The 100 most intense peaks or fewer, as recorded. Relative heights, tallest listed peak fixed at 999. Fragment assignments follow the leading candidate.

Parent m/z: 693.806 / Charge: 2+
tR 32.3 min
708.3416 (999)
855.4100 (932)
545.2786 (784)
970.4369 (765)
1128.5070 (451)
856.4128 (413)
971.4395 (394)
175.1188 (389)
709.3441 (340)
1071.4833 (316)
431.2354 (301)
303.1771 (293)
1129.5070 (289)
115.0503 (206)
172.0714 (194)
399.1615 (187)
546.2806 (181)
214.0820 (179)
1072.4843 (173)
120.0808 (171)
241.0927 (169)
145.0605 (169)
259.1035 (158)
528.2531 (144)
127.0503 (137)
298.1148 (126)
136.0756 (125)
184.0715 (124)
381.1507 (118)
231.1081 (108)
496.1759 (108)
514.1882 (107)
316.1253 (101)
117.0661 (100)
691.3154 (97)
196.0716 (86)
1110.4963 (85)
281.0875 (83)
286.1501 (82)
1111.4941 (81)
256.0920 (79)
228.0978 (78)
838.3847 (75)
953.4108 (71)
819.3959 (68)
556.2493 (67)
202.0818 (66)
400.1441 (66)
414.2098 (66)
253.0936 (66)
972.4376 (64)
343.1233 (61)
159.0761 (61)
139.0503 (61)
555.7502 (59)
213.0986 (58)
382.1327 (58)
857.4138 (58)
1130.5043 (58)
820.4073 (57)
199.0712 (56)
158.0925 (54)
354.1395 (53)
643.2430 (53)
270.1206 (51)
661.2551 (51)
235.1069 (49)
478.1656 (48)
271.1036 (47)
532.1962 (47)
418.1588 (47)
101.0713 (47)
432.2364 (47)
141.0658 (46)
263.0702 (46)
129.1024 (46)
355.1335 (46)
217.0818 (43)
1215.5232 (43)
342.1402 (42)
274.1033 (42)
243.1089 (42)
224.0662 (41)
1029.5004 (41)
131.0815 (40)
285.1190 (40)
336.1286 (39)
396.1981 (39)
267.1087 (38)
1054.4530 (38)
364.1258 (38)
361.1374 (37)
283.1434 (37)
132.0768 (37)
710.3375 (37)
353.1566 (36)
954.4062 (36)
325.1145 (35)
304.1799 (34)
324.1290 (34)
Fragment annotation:
| m/z | ion |
|---|---|
| 175.1188 | y1 |
| 303.1771 | y2 |
| 431.2354 | y3 |
| 545.2786 | y4 |
| 708.3416 | y5 |
| 855.4100 | y6 |
| 970.4369 | y7 |
| 1071.4833 | y8 |
| 1128.5070 | y9 |
| 115.0503 | b2 |
| 172.0714 | b3 |
| 259.1035 | b4 |
| 316.1253 | b5 |
| 532.1962 | b7 |
| 158.0925 | y1-NH3 |
| 286.1501 | y2-NH3 |
| 414.2098 | y3-NH3 |
| 528.2531 | y4-NH3 |
| 691.3154 | y5-NH3 |
| 838.3847 | y6-NH3 |
| 953.4108 | y7-NH3 |
| 1054.4530 | y8-NH3 |
| 1110.4963 | y9-H2O |
| 555.7502 | y9-H2O 2+ |
| 241.0927 | b4-H2O |
| 298.1148 | b5-H2O |
| 399.1615 | b6-H2O |
| 514.1882 | b7-H2O |
| 661.2551 | b8-H2O |
| 231.1081 | a4 |
| 117.0661 | internal GS-CO |
| 127.0503 | internal GS-H2O |
| 131.0815 | internal GT-CO |
| 141.0658 | internal GT-H2O |
| 145.0605 | internal GS |
| 159.0761 | internal GT |
| 184.0715 | internal GGS-H2O |
| 199.0712 | internal TD-H2O |
| 202.0818 | internal GGS |
| 217.0818 | internal TD |
| 243.1089 | internal NQ |
| 256.0920 | internal GTD-H2O |
| 274.1033 | internal GTD |
| 361.1374 | internal SGTD |
| 101.0713 | imm. Q |
| 120.0808 | imm. F |
| 136.0756 | imm. Y |
| 304.1799 | y2 13C |
| 432.2364 | y3 13C |
| 546.2806 | y4 13C |
| 556.2493 | y9-H2O 2+ 13C |
| 709.3441 | y5 13C |
| 856.4128 | y6 13C |
| 857.4138 | y6 13C2 |
| 954.4062 | y7-NH3 13C |
| 971.4395 | y7 13C |
| 972.4376 | y7 13C2 |
| 1072.4843 | y8 13C |
| 1111.4941 | y9-H2O 13C |
| 1129.5070 | y9 13C |
| 1130.5043 | y9 13C2 |
Interpretation: GGGSGTDFYNQQR
ID confidence: near certain, 99%
Also possible: nothing close
Intensity explained: 83% | Backbone bonds with an ion: 11 of 12

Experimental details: Organism of origin: Drosophila melanogaster. Digestion enzyme: trypsin. Acquired on Q Exactive with HCD.